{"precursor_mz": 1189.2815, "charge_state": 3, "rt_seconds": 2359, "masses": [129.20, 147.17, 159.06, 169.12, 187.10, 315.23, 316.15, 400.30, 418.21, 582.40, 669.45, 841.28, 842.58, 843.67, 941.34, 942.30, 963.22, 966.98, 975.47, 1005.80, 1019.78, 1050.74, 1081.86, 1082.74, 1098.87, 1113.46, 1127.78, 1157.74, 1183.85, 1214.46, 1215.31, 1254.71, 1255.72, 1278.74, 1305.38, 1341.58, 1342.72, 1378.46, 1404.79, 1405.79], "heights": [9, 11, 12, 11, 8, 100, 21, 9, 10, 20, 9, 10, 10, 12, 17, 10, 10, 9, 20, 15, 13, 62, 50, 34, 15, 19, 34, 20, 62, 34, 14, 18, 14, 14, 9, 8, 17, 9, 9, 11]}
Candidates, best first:
1. SVSGSPEPAAKKPPAPPSPVQSQSPSTNWSPAVPAK 90%
PTMs: none; Chemical formula: C158H249N43O51; Theoretical neutral mass: 3564.8213 Da; Mass error: +0.4 ppm; Intensity explained: 52%; Backbone bonds with an ion: 13 of 35; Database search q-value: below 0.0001; Organism: Mus musculus; Neutral mass: 3564.823 Da
Peaks accounted for: y1-H2O = 129.20, y1 = 147.17, immonium W = 159.06, b2-H2O = 169.12, b2 = 187.10, y3 = 315.23, b5-H2O = 400.30, b5 = 418.21, y6 = 582.40, y7 = 669.45, b18^2+ = 843.67, y18^2+ or b20^2+ = 941.34, b21^2+ = 1005.80, y21^2+ = 1081.86, b23^2+ = 1113.46, y11 = 1157.74, y24^2+ = 1214.46, y12 = 1254.71, y12 M+1 = 1255.72, y13 = 1341.58, b15 = 1404.79

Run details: Taxonomy: Mus musculus. The sample: strain: TX1072 female embryonic stem cell line or derived clone; material: embryonic stem cell nuclear extract; extract: anti-FLAG immunoprecipitation, on-bead digest. The proteins were cleaved with trypsin. Setup: Orbitrap Fusion, HCD. Fragment masses are of low resolution, good to about 0.5 m/z.